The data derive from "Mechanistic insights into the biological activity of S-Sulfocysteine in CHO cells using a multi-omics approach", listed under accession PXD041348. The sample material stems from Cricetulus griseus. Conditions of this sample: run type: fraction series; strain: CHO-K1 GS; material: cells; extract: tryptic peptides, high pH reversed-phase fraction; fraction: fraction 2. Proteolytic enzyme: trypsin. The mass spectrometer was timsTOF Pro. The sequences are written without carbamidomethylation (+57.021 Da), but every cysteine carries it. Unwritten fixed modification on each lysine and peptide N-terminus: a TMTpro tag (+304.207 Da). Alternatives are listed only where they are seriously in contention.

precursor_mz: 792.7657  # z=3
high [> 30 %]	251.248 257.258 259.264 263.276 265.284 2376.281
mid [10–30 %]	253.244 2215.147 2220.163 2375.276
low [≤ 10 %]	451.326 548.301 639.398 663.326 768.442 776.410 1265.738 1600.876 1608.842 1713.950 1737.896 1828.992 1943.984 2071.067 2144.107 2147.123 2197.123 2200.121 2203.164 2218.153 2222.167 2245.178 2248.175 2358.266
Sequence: QDDLGKGGNDESTK - 0.90
Modifications: only the fixed ones
Calculated monoisotopic mass: 2375.2750 Da
Precursor mass error: +0.1 ppm
Bond coverage: 8 of 13
Protein: Superoxide dismutase [Cu-Zn] (Sod1, A0A8C2MAH9)
Position in protein: 124-137
Protein's organism: Cricetulus griseus
Labelled peaks: 451.326 -> y1, 548.301 -> b2, 639.398 -> y3, 663.326 -> b3, 768.442 -> y4, 776.410 -> b4, 1265.738 -> b6, 1600.876 -> y10, 1608.842 -> b10, 1713.950 -> y11, 1737.896 -> b11, 1828.992 -> y12, 1943.984 -> y13, 2376.281 -> prec